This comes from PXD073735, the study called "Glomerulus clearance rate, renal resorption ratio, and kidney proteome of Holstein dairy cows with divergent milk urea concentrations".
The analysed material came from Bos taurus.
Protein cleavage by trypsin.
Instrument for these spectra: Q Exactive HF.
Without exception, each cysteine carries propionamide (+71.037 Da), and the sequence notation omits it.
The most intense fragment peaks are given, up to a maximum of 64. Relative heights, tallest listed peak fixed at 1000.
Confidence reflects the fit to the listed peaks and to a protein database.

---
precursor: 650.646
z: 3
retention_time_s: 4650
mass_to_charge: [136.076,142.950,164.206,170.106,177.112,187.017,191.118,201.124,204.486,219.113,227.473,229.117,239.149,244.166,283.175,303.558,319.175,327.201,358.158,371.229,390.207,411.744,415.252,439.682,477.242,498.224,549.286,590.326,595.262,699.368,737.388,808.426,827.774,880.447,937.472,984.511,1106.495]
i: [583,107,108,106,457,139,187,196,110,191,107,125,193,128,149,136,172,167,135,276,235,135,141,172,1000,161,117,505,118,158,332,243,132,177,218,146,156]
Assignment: FAGGDYTTTVEAFISASGR, probability 0.90
Matched intensity: 50%
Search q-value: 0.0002
From protein: Bifunctional glutamate/proline--tRNA ligase (EPRS1, A0AAA9TMZ2)
Residues: 1222-1240
Observed mass: 1948.916 Da
Residues the ladder does not order: F1-A2, G3-V10, S17-R19
Fragment ions: {"319.175": "y(3)", "390.207": "y(4)", "477.242": "y(5)", "590.326": "y(6)", "737.388": "y(7)", "808.426": "y(8)", "937.472": "y(9)", "219.113": "b(2)", "191.118": "a(2)", "201.124": "internal-TV", "229.117": "internal-VE", "136.076": "Y immonium"}